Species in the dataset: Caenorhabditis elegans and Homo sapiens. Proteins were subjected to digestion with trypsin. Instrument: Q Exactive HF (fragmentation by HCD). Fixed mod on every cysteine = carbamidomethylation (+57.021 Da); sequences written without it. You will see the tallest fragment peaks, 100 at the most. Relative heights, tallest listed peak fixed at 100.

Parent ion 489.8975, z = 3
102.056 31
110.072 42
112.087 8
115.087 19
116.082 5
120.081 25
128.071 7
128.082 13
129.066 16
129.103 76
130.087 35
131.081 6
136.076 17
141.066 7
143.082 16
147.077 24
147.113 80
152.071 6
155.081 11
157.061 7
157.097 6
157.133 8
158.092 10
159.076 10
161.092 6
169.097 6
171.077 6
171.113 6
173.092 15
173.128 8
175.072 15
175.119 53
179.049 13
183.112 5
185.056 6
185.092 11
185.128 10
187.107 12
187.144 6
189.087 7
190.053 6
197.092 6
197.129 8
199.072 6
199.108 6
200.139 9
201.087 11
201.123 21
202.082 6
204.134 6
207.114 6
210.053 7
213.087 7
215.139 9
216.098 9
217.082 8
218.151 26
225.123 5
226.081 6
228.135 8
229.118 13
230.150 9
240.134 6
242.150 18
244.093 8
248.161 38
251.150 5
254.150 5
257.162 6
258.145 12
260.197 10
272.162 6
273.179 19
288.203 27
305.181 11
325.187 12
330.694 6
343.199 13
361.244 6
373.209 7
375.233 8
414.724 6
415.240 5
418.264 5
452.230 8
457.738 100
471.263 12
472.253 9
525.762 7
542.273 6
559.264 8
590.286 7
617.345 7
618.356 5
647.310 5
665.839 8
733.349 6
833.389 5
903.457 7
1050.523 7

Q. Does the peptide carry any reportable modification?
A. The answer is no.

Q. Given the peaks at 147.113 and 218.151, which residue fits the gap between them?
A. The gap amounts to 71.038; the matching residue is alanine (A) at residue mass 71.037.

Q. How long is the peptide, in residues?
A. 13 residues long.

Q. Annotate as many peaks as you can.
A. 102.056 [imm E] | 112.087 [imm R-NH3] | 120.081 [imm F] | 129.103 [y1-H2O] | 130.087 [y1-NH3] | 147.077 [a2] | 147.113 [y1] | 157.061 [b2-H2O] | 175.072 [b2] | 200.139 [y2-H2O] | 201.123 [y2-NH3] | 218.151 [y2] | 452.230 [y8++] | 525.762 [y9++] | 590.286 [y10++] | 647.310 [y11++] | 903.457 [y8] | 1050.523 [y9]

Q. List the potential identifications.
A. SSNEFSTRPDEAK - firm, 99%